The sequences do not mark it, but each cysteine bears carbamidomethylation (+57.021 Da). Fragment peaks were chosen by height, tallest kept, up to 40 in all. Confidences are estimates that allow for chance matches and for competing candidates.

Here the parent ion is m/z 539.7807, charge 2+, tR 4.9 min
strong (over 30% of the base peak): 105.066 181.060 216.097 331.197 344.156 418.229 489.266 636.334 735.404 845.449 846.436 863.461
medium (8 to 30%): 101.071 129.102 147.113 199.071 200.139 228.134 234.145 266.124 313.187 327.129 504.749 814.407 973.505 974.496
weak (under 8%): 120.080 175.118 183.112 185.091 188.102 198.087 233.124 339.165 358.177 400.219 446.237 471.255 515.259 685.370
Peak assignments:
  101.071 Imm-Q
  120.080 Imm-F
  129.102 y1-H2O
  147.113 y1
  185.091 internal SP
  188.102 a2
  198.087 b2-H2O
  199.071 b2-NH3
  200.139 internal QV-CO
  216.097 b2
  228.134 internal QV
  234.145 y2
  313.187 y3-H2O
  327.129 b3-NH3
  331.197 y3
  344.156 b3
  400.219 y4-H2O
  418.229 y4
  446.237 internal QVFA
  471.255 y5-H2O
  489.266 y5
  636.334 y6
  735.404 y7
  845.449 y8-H2O
  846.436 y8-NH3
  863.461 y8
  973.505 y9-H2O
  974.496 y9-NH3
First choice: SQQVFASPSK
P(correct): 99%
Mods: none | Calculated mass: 1077.5455 Da | Precursor error: +1.3 ppm | Intensity explained: 84% | Backbone bonds with an ion: 8 of 9

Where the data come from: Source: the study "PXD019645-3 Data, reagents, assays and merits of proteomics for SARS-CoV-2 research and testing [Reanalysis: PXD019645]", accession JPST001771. Recorded for this sample: material: cells. Digest: trypsin. Acquired on Orbitrap Fusion Lumos.